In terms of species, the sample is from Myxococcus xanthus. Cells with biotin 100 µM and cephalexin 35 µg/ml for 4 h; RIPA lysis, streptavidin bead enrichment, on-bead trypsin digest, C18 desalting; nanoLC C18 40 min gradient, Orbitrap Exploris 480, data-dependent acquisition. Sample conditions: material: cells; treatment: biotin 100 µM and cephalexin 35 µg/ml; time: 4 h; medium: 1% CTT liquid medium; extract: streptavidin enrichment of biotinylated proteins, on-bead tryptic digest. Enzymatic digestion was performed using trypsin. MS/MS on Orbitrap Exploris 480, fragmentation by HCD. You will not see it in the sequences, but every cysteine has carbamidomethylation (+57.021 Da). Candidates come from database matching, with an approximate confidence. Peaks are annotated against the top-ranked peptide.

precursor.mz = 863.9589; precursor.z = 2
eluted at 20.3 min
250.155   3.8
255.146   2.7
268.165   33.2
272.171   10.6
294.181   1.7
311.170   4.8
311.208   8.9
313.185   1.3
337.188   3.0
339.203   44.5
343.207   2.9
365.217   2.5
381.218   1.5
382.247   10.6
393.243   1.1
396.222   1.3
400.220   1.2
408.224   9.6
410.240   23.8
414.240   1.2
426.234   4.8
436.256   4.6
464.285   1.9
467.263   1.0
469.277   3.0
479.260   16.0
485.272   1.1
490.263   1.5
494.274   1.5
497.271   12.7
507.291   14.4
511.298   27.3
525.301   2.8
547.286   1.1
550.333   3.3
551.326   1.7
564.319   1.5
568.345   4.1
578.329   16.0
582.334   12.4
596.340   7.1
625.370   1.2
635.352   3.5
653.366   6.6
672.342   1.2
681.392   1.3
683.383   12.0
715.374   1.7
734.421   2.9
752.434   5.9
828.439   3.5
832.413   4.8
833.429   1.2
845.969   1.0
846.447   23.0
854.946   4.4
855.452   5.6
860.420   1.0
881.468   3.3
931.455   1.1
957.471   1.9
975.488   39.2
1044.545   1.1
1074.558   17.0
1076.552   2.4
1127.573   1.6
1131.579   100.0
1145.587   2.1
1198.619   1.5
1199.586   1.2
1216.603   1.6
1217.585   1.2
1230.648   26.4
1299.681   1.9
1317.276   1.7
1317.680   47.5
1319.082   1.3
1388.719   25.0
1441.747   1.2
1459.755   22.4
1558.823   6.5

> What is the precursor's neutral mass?
Neutral mass = 2 × (m/z − 1.00728) = 1725.903 Da.

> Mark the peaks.
272.17 y2 +PR
343.21 y3 +A
511.30 y5 +PA
582.33 y6 +A
683.38 y7 +T
846.45 y8 +Y
975.49 y9 +E
1074.56 y10 +V
1131.58 y11 +G
1230.65 y12 +V
1317.68 y13 +S
1388.72 y14 +A
1459.76 y15 +A
1558.82 y16 +V
828.44 y17^2+ +P
268.17 b3 +APV
339.20 b4 +A
410.24 b5 +A
497.27 b6 +S
596.34 b7 +V
653.37 b8 +G
752.43 b9 +V
881.47 b10 +E
1044.55 b11 +Y
1145.59 b12 +T
255.15 y2-NH3
494.27 y5-NH3
957.47 y9-H2O
1441.75 y15-H2O
250.16 b3-H2O
479.26 b6-H2O
578.33 b7-H2O
635.35 b8-H2O
734.42 b9-H2O
1127.57 b12-H2O
1198.62 b13-H2O
311.21 a4
382.25 a5
469.28 a6
568.35 a7
625.37 a8
854.95 prec-H2O^2+
855.45 prec-NH3^2+
311.17 int(APAA)
337.19 int(PAAP)
426.23 int(PVAAS)
525.30 int(PVAASV)

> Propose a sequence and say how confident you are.
* APVAASVGVEYTAPAAPR (high)

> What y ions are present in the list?
y2, y3, y5, y6, y7, y8, y9, y10, y11, y12, y13, y14, y15, y16 and y17.

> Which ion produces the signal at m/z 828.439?
That's y17^2+ at m/z 828.439, in other words the last 17 residues (PVAASVGVEYTAPAAPR), charge 2+.